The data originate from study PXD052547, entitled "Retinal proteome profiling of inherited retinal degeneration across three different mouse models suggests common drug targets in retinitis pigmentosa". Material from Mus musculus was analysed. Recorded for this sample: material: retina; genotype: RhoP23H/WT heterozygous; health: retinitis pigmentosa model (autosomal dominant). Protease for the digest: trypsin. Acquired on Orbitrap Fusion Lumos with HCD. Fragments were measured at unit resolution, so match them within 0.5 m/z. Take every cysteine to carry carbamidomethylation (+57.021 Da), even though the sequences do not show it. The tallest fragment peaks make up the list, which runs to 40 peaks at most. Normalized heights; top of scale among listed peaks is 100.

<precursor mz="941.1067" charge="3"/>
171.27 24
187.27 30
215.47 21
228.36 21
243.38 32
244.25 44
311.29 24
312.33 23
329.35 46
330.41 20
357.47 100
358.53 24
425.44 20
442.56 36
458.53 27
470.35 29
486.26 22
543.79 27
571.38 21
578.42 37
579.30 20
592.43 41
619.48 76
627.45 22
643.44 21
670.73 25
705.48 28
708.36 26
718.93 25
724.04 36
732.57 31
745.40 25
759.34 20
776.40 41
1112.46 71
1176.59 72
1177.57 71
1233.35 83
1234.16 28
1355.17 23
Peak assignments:
- 708.36: y6
- 718.93: y12(2+)
- 776.40: y13(2+) +D
- 1112.46: y19(2+)
- 1176.59: y20(2+) +E
- 1233.35: y21(2+) +L
- 171.27: b2 +IG
- 228.36: b3 +G
- 357.47: b4 +E
- 470.35: b5 +L
- 571.38: a6
- 358.53: b4 iso1
Rank 1: IGGELEEQAVMLDDFSHELESTQ(deam)SR
How sure: likely
Close rivals: IGGELEEQAVMLDDFSHELESTQSR picked at isotope +1 - unlikely
A deamidated peptide is hard to tell from a heavier isotope of the unmodified one.
Measured neutral mass: 2820.298 Da